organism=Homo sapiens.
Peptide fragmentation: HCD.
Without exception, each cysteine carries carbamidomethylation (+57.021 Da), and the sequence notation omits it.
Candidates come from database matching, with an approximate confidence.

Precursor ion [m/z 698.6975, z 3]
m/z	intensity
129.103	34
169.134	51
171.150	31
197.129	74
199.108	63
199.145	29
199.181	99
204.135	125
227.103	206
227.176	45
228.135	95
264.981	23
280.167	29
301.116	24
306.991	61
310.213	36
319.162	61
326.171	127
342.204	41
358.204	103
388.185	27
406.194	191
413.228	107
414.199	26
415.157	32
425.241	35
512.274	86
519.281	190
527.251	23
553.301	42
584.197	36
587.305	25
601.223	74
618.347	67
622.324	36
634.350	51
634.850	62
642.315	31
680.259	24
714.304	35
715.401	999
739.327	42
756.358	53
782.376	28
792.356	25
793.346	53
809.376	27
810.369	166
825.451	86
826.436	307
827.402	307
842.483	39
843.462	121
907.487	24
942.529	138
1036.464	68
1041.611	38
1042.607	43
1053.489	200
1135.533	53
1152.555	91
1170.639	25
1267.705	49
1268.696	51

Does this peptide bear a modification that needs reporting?
Negative.

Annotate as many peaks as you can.
204.135	y2
319.162	y3
406.194	y4
519.281	y5
618.347	y6
715.401	y7
358.204	y7 2+
843.462	y8
942.529	y9
1170.639	y11
1267.705	y12
634.350	y12 2+
227.176	b2
342.204	b3
642.315	b6
756.358	b7
1053.489	b10
1152.555	b11
129.103	y1-H2O
388.185	y4-H2O
825.451	y8-H2O
826.436	y8-NH3
413.228	y8-H2O 2+
739.327	b7-NH3
809.376	b8-H2O
810.369	b8-NH3
1036.464	b10-NH3
1135.533	b11-NH3
199.181	a2
169.134	int. PV-CO
171.150	int. VV-CO
197.129	int. PV
199.108	int. PE-CO
199.145	int. VV
227.103	int. PE
228.135	int. VQ
301.116	int. DAN
310.213	int. PVL
326.171	int. PEV
414.199	int. LDAN
415.157	int. ANDN
425.241	int. PEVV
512.274	int. PVLSD
553.301	int. PEVVQ
634.850	y12 2+ M+1

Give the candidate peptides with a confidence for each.
* LLDANDNAPEVVQPVLSDGK, 99%

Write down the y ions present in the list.
y2, y3, y4, y5, y6, y7, y8, y9, y11 and y12.